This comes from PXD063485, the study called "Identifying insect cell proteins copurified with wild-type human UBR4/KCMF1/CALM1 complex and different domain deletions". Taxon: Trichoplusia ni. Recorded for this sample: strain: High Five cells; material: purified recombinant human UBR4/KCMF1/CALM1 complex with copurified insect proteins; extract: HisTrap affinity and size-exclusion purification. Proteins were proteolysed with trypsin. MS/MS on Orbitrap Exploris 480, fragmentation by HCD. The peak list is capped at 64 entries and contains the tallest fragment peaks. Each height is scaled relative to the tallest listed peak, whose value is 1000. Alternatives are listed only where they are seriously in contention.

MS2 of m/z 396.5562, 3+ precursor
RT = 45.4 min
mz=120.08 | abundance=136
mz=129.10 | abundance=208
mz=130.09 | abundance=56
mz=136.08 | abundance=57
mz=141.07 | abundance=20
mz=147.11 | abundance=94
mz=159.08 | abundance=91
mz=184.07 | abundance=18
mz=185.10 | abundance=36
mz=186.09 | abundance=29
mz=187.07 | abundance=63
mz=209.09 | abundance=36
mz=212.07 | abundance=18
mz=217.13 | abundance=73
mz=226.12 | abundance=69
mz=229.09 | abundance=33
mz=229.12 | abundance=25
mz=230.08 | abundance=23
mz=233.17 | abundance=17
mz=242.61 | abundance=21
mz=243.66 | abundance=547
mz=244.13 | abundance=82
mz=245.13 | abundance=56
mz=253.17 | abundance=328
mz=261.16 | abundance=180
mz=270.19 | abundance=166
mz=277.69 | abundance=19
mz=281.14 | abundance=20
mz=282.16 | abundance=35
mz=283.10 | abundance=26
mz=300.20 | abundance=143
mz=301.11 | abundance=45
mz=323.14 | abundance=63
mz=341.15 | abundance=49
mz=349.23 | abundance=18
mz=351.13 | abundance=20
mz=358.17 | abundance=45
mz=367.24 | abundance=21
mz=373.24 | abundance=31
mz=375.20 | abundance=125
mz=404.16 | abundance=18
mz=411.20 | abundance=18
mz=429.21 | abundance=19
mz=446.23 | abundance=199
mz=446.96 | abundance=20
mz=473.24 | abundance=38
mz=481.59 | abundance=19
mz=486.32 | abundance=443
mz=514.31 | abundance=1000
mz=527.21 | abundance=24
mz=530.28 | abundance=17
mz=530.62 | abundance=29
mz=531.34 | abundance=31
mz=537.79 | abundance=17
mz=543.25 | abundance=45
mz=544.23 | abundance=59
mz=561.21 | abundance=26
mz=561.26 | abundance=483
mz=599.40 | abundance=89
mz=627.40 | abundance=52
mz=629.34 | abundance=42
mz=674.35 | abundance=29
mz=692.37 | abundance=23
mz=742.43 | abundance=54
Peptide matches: {"IRPFIDANNK": "very high"}
Molecular formula: C53H86N16O15; Calculated mass: 1186.6459 Da; Matched intensity: 75%; Bond coverage: 9 of 9; From protein: Protein zwilch (LOC113496621, A0A7E5VTM9); Species: Trichoplusia ni; Order taken from the database: none
Fragment assignments:
- y1, 147.11
- y2, 261.16
- y3, 375.20
- y4, 446.23
- y5, 561.26
- y5(2+), 281.14
- y6, 674.35
- y9(2+), 537.79
- b2, 270.19
- b3, 367.24
- b4, 514.31
- b5, 627.40
- b6, 742.43
- y1-H2O, 129.10
- y1-NH3, 130.09
- y2-NH3, 244.13
- y3-NH3, 358.17
- y4-NH3, 429.21
- y5-H2O, 543.25
- y5-NH3, 544.23
- b2-NH3, 253.17
- b3-H2O, 349.23
- a4, 486.32
- a5, 599.40
- int DA-CO, 159.08
- int AN, 186.09
- int DA, 187.07
- int PF-CO, 217.13
- int NN, 229.09
- int ID, 229.12
- int PF, 245.13
- int DAN, 301.11
- int PFID, 473.24
- imm(F), 120.08